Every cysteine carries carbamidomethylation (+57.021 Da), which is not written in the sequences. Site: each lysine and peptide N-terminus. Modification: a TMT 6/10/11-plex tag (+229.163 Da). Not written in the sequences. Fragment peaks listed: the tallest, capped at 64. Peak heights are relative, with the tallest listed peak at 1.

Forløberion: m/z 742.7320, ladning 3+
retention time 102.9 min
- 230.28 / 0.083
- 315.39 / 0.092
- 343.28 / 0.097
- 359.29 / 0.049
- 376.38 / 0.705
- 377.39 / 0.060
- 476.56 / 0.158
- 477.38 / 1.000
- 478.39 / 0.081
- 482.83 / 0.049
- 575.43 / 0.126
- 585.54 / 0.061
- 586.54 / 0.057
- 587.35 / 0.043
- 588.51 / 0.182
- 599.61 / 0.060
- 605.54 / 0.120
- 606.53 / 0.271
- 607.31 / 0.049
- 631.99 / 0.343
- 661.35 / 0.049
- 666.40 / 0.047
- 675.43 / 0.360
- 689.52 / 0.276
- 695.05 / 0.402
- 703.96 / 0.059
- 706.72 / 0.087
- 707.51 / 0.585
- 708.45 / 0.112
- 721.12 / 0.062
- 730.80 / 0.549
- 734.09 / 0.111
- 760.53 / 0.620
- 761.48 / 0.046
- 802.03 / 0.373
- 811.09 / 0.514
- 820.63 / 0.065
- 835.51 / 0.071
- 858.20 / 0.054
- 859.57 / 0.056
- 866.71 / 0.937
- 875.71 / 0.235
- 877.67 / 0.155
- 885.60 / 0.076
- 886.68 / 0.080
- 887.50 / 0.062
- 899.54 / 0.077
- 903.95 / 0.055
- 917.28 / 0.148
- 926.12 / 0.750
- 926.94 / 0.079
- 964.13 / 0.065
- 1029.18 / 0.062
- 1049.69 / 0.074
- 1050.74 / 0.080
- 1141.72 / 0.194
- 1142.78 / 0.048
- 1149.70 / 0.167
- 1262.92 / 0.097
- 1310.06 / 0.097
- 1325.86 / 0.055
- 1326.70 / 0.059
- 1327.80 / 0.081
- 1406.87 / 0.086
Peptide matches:
  EVFTEQADLSGITETK, probability 99%
Mods: only the fixed ones
Calculated mass: 2225.1833 Da
Precursor error: -4.1 ppm
Share of listed intensity explained: 73%
Backbone bonds with an ion: 11 of 15
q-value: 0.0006
Organism: Mus musculus
Observed mass: 2225.174 Da
Interpreted peaks: b1 (359.29) | y1 (376.38) | y1 M+1 (377.39) | y2 (477.38) | y2 M+1 (478.39) | b8++ (575.43) | b3 (605.54) | y3 (606.53) | b9++ (631.99) | b10-H2O++ (666.40) | b10++ (675.43) | y4-H2O (689.52) | b11-H2O++ (695.05) | b11++ (703.96) | y4 (707.51) | y4 M+1 (708.45) | b12++ (760.53) | b13-H2O++ (802.03) | b13++ (811.09) | y5 (820.63) | b5 (835.51) | y6-H2O (859.57) | b14-H2O++ (866.71) | b14++ (875.71) | y6 (877.67) | b15-H2O++ (917.28) | b15++ (926.12) | b8 (1149.70) | b11 (1406.87)

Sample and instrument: Sample organism: Mus musculus. The peptides come from proteins digested with trypsin. Fragment spectra were generated by CID and measured on Orbitrap Fusion. The fragment scans are low resolution (about ±0.5 m/z).